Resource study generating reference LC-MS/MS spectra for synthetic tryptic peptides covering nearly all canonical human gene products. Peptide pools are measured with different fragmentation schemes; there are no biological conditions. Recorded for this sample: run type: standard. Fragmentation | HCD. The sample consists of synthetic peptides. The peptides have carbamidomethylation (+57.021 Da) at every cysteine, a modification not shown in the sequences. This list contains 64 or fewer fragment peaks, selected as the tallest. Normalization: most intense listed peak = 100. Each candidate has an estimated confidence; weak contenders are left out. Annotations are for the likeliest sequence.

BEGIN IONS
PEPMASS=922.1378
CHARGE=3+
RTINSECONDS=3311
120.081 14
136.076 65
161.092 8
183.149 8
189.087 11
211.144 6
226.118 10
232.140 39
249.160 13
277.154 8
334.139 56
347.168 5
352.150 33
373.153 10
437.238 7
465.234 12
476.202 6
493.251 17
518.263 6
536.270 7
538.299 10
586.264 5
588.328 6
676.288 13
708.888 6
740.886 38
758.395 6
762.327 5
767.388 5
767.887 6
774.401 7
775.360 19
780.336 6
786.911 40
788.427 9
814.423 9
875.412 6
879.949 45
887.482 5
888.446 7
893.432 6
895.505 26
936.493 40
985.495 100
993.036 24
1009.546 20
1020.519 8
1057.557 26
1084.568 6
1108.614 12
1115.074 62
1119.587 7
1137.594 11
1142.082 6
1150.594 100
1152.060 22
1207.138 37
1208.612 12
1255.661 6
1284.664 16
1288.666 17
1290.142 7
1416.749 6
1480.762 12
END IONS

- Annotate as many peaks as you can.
  - 120.081: imm(F)
- 136.076: imm(Y)
- 161.092: a2
- 183.149: internal-PI-CO
- 189.087: b2
- 211.144: internal-PI
- 232.140: y2
- 249.160: internal-YL-CO
- 277.154: internal-YL
- 334.139: b3-H2O
- 347.168: y3
- 352.150: b3
- 437.238: a4
- 465.234: b4
- 493.251: y9²⁺
- 518.263: b5-H2O
- 536.270: b5
- 676.288: y6
- 758.395: y13²⁺
- 762.327: b7-H2O
- 767.388: b13²⁺
- 767.887: b13²⁺ M+1
- 775.360: y7
- 780.336: b7
- 786.911: y14²⁺
- 875.412: b8-H2O
- 879.949: y15²⁺
- 888.446: y8
- 893.432: b8
- 936.493: y16²⁺
- 985.495: y9
- 993.036: y17²⁺
- 1057.557: y18²⁺
- 1084.568: y10
- 1115.074: y19²⁺
- 1142.082: y20-NH3²⁺
- 1150.594: y20²⁺
- 1207.138: y21²⁺
- 1288.666: y22²⁺

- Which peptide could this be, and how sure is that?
  TSYLADEILWGQRFVPIVAEEDGR, 99%

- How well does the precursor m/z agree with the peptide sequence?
  Against the calculated m/z of 922.1362, the error is +1.7 ppm.

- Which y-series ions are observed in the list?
  y2, y3, y6, y7, y8, y9, y10, y13, y14, y15, y16, y17, y18, y19, y20, y21 and y22.

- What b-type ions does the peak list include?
  b2, b3, b4, b5, b7, b8 and b13.